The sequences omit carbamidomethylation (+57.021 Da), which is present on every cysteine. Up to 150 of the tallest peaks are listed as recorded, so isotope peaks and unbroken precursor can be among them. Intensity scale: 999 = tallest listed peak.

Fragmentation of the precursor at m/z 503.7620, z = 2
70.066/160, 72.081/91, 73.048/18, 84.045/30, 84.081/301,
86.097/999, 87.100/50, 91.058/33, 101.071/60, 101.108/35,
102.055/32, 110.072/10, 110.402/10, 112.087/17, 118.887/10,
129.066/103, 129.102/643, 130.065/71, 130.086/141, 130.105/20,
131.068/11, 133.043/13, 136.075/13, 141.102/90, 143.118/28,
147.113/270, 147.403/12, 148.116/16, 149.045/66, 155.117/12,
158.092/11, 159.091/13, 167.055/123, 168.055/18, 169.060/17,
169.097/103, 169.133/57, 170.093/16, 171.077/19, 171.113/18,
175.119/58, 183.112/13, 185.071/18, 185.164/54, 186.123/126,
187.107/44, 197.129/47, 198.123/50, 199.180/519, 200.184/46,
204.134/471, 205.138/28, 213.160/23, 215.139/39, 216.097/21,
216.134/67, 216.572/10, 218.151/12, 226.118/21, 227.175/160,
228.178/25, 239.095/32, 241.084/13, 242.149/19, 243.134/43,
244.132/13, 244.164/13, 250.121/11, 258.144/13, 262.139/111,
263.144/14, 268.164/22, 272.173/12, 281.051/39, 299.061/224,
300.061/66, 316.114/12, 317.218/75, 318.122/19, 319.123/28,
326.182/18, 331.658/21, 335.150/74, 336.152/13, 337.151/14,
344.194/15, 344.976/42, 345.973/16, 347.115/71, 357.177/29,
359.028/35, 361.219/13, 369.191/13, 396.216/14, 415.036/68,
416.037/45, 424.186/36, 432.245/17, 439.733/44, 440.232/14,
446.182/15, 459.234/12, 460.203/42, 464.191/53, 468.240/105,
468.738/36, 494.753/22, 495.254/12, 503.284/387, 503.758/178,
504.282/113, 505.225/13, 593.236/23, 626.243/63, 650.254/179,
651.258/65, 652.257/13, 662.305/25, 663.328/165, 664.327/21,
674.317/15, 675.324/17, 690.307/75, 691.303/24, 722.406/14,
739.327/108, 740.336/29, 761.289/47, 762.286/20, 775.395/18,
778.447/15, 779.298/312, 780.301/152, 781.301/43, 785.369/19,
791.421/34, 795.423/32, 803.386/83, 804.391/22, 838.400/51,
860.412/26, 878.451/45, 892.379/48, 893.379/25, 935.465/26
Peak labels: 147.113 = y1 +K, 204.134 = y2 +G, 317.218 = y3 +L, 663.328 = y5 +CW, 791.421 = y6 +K, 396.216 = y6++, 878.451 = y7 +S, 439.733 = y7++, 935.465 = y8 +G, 468.240 = y8++, 129.066 = b2 +AG, 216.097 = b3 +S, 344.194 = b4 +K, 690.307 = b6 +CW, 803.386 = b7 +L, 860.412 = b8 +G, 129.102 = y1-H2O, 130.086 = y1-NH3, 186.123 = y2-H2O, 187.107 = y2-NH3, 459.234 = y8-H2O++, 326.182 = b4-H2O, 785.369 = b7-H2O, 101.071 = a2, 662.305 = a6, 775.395 = a7, 494.753 = parent-H2O++, 503.758 = parent++, 460.203 = internal CWL, 84.081 = imm K-NH3, 86.097 = imm L/I, 101.108 = imm K, 133.043 = imm C(cam), 159.091 = imm W, 87.100 = imm L/I iso1, 130.105 = y1-H2O iso1, 148.116 = y1 iso1, 205.138 = y2 iso1, 440.232 = y7++ iso1, 468.738 = y8++ iso1, 495.254 = parent-H2O++ iso1, 664.327 = y5 iso1, 691.303 = b6 iso1, 804.391 = b7 iso1
Top candidate: AGSKCWLGK, very strong
Mods: only the fixed ones | Molecular formula: C44H71N13O12S | Precursor mass error: +2.8 ppm | Bond coverage: 7 of 8 | From protein: Large ribosomal subunit protein uL2cz/uL2cy (rpl2-A, P56791) | Protein positions: 206-214 | Stretches of unproven order: C5-W6

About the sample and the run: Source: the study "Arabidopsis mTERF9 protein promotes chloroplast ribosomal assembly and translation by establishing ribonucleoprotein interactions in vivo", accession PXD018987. Species sampled: Arabidopsis thaliana. Measurements were performed with Q Exactive as the instrument.